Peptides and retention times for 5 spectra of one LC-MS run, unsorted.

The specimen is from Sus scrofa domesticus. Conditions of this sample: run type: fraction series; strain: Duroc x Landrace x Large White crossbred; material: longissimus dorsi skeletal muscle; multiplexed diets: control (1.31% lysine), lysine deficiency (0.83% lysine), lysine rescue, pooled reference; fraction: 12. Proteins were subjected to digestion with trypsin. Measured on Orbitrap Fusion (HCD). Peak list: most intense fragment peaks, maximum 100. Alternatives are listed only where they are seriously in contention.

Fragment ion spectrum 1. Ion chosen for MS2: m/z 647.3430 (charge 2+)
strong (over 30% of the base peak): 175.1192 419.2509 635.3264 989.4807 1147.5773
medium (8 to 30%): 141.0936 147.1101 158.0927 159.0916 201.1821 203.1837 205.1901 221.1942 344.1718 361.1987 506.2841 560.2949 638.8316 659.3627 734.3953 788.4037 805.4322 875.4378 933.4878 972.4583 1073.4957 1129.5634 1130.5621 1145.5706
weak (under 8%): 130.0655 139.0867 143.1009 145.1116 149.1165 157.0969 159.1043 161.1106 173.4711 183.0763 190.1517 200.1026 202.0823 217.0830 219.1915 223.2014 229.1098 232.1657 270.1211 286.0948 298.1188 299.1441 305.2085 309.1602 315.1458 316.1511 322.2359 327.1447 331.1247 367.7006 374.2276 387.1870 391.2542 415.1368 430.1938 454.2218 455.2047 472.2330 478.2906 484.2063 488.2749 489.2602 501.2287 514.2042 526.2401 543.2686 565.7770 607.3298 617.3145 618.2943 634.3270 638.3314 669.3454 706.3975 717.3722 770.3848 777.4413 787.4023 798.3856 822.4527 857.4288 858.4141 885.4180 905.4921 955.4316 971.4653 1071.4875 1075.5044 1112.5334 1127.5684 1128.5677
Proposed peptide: [iTRAQ8plex]-NSEVAQWR [confident]
Labelled peaks: 175.1192 y(1), 635.3264 b(3), 419.2509 b(1), 659.3627 y(5), 875.4378 y(7), 344.1718 y(2)-NH3, 159.0916 imm W, 734.3953 b(4), 560.2949 y(4), 805.4322 b(5), 158.0927 y(1)-NH3, 788.4037 y(6), 933.4878 b(6), 638.8316 precursor-NH3^2+, 361.1987 y(2), 506.2841 b(2), 489.2602 y(3), 607.3298 a(3), 200.1026 internal AQ, 543.2686 y(4)-NH3, 472.2330 y(3)-NH3, 706.3975 a(4), 617.3145 b(3)-H2O, 770.3848 y(6)-H2O, 391.2542 a(1), 316.1511 internal SEV, 217.0830 internal SE, 488.2749 b(2)-H2O, 478.2906 a(2), 618.2943 b(3)-NH3, 638.3314 precursor-H2O^2+, 717.3722 b(4)-NH3, 315.1458 internal QW, 905.4921 a(6), 387.1870 internal SEVA, 777.4413 a(5), 858.4141 y(7)-NH3, 857.4288 y(7)-H2O
tR = 31.7 min

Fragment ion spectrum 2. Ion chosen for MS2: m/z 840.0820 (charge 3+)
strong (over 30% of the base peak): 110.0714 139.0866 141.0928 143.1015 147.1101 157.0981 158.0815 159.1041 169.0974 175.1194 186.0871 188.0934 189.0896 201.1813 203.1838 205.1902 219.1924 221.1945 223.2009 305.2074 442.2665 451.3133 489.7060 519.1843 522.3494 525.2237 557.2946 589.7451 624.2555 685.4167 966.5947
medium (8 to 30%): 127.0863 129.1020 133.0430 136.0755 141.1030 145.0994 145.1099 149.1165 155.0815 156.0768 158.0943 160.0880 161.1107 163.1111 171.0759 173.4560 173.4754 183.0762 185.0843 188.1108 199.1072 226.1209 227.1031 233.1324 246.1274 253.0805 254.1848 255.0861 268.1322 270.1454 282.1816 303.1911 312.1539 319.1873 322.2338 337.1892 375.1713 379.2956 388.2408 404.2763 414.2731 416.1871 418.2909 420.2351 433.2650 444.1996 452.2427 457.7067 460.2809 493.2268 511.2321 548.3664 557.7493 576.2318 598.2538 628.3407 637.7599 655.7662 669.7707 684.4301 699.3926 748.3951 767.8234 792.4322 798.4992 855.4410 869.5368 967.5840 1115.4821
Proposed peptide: [iTRAQ8plex]-HN[Deamidated]NC[Carbamidomethyl]M[Oxidation]AEC[Carbamidomethyl]LTPAIYAK[iTRAQ8plex] [fairly confident]; or [iTRAQ8plex]-HNN[Deamidated]C[Carbamidomethyl]M[Oxidation]AEC[Carbamidomethyl]LTPAIYAK[iTRAQ8plex] [doubtful]
The peaks do not settle the modification site.
Labelled peaks (best match): 451.3133 y(1), 685.4167 y(3), 966.5947 y(6), 110.0714 imm H, 442.2665 b(1), 557.2946 b(2), 489.7060 b(5)^2+, 522.3494 y(2), 525.2237 b(6)^2+, 589.7451 b(7)^2+, 416.1871 b(4)^2+, 414.2731 a(1), 133.0430 imm C(cam), 282.1816 internal PAI, 136.0755 imm Y, 798.4992 y(4), 270.1454 b(2)-H2O^2+, 375.1713 internal C[Carbamidomethyl]LT, 869.5368 y(5), 767.8234 b(10)-H2O^2+
tR = 42.6 min

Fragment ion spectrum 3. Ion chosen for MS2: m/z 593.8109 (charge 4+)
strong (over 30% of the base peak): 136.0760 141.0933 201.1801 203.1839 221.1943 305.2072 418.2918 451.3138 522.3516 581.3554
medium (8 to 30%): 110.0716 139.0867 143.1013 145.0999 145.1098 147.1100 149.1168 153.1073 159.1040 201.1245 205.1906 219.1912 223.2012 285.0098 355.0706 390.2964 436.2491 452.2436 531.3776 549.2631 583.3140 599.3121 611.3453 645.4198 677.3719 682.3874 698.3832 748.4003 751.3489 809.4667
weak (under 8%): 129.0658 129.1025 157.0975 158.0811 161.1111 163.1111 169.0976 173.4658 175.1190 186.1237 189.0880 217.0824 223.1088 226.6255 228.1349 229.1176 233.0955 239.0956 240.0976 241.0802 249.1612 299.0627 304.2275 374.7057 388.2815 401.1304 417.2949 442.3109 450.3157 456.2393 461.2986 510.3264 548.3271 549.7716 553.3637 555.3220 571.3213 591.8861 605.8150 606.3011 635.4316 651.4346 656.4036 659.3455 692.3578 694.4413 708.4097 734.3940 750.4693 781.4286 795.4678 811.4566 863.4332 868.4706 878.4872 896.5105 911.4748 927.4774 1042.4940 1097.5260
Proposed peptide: [iTRAQ8plex]-ILNVDTSDIGEYHC[Carbamidomethyl]K[iTRAQ8plex] [confident]
Labelled peaks: 418.2918 b(1), 451.3138 y(1), 136.0760 imm Y, 645.4198 b(3), 611.3453 y(2), 531.3776 b(2), 110.0716 imm H, 390.2964 a(1), 748.4003 y(3), 549.2631 y(6)^2+, 374.7057 y(3)^2+, 605.8150 y(7)^2+, 911.4748 y(4), 1097.5260 y(6), 456.2393 y(4)^2+
tR = 51.4 min

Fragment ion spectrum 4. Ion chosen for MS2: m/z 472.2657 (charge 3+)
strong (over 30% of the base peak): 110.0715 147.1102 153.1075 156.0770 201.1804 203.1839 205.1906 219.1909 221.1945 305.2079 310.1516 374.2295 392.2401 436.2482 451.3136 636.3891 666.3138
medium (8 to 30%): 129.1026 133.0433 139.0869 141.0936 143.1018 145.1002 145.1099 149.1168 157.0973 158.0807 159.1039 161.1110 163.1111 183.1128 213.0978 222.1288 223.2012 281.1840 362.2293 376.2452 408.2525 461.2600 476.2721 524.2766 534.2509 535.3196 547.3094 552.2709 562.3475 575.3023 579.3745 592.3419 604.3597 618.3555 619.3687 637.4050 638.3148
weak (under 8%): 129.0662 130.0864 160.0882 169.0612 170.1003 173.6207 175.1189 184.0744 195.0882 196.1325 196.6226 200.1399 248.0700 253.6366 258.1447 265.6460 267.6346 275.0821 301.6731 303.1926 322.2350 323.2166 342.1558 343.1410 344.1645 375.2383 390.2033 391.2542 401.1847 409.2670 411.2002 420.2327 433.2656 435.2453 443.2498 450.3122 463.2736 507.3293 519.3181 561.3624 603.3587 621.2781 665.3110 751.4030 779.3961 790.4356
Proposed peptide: [iTRAQ8plex]-SC[Carbamidomethyl]NLGQK[iTRAQ8plex] [confident]
Labelled peaks: 666.3138 b(3), 451.3136 y(1), 392.2401 b(1), 636.3891 y(3), 305.2079 cleaved tag, 552.2709 b(2), 133.0433 imm C(cam), 562.3475 y(2)-NH3, 638.3148 a(3), 524.2766 a(2), 579.3745 y(2), 534.2509 b(2)-H2O, 619.3687 y(3)-NH3, 375.2383 y(4)^2+, 561.3624 y(2)-H2O, 751.4030 a(4), 779.3961 b(4)
tR = 22.1 min

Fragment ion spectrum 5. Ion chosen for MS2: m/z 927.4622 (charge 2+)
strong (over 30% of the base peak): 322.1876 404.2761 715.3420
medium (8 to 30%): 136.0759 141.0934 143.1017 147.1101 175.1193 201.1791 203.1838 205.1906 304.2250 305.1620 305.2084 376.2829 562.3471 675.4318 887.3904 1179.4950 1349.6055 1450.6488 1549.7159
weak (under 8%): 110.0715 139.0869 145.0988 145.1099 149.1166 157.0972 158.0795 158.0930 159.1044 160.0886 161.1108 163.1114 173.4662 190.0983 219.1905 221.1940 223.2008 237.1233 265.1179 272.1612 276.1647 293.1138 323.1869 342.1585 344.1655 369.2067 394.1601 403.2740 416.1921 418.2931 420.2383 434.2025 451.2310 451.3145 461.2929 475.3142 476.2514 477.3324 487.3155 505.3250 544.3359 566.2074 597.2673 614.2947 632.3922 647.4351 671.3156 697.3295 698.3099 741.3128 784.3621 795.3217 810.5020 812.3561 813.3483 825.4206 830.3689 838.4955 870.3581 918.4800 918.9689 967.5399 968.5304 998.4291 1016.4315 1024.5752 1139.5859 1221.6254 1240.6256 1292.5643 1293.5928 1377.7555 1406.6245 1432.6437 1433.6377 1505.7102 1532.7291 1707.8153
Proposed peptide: [iTRAQ8plex]-VTGLYEGN[Deamidated]TYEFR [confident]
Labelled peaks: 715.3420 y(5), 404.2761 b(1), 322.1876 y(2), 175.1193 y(1), 1450.6488 y(12), 887.3904 y(7), 376.2829 a(1), 136.0759 imm Y, 562.3471 b(3), 675.4318 b(4), 305.1620 y(2)-NH3, 1349.6055 y(11), 1179.4950 y(9), 505.3250 b(2), 830.3689 y(6), 647.4351 a(4), 158.0930 y(1)-NH3, 1016.4315 y(8), 813.3483 y(6)-NH3, 487.3155 b(2)-H2O, 838.4955 b(5), 293.1138 internal YE, 812.3561 y(6)-H2O, 1139.5859 b(8), 265.1179 internal TY, 967.5399 b(6), 614.2947 y(4), 237.1233 internal TY-CO, 544.3359 b(3)-H2O, 394.1601 internal TYE, 870.3581 y(7)-NH3, 698.3099 y(5)-NH3, 1292.5643 y(10), 451.2310 y(3), 1024.5752 b(7), 1532.7291 b(11), 810.5020 a(5), 597.2673 y(4)-NH3, 1433.6377 y(12)-NH3, 697.3295 y(5)-H2O, 434.2025 y(3)-NH3, 1432.6437 y(12)-H2O, 1240.6256 b(9), 272.1612 internal TGL, 477.3324 a(2), 998.4291 y(8)-H2O
tR = 57.9 min